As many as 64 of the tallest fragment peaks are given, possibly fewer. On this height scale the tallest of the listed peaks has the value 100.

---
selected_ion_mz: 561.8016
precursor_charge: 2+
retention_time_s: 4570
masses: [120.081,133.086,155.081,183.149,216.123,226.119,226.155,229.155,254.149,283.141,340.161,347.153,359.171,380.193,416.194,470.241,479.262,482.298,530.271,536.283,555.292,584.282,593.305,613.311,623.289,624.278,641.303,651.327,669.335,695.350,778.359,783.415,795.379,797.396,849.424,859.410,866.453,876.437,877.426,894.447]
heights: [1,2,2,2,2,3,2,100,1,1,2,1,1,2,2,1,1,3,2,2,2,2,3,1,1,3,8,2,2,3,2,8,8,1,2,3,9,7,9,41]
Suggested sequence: GPFGGPQPGVPL (almost certain)
Mods: none; Formula: C53H79N13O14; Monoisotopic mass: 1121.5869 Da; Error: +1.5 ppm; Bonds covered: 6 of 11; Source protein: Elastin (ELN, P15502); Location: 193-204; Species: Homo sapiens; Neutral mass: 1121.589 Da
Ion assignments: 229.16 = y2, 894.45 = b10, 877.43 = b10-NH3, 866.45 = a10, 641.30 = b7, 795.38 = b9, 876.44 = b10-H2O, 482.30 = y5, 226.12 = PQ internal, 624.28 = b7-NH3, 584.28 = PFGGPQ internal, 778.36 = b9-NH3, 155.08 = b2, 416.19 = b5, 380.19 = GPQP internal, 340.16 = GGPQ internal, 254.15 = PGV internal, 120.08 = imm F, 623.29 = b7-H2O, 479.26 = PQPGV internal, 359.17 = b4, 613.31 = a7, 283.14 = GPQ internal

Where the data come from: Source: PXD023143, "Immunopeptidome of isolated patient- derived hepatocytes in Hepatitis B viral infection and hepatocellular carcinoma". Biological source: Homo sapiens. The sample: extract: HLA-I bound peptides (immunoprecipitation). The workflow contained no protease digestion step. The instrument in this experiment was Orbitrap Fusion Lumos; ions were fragmented by HCD.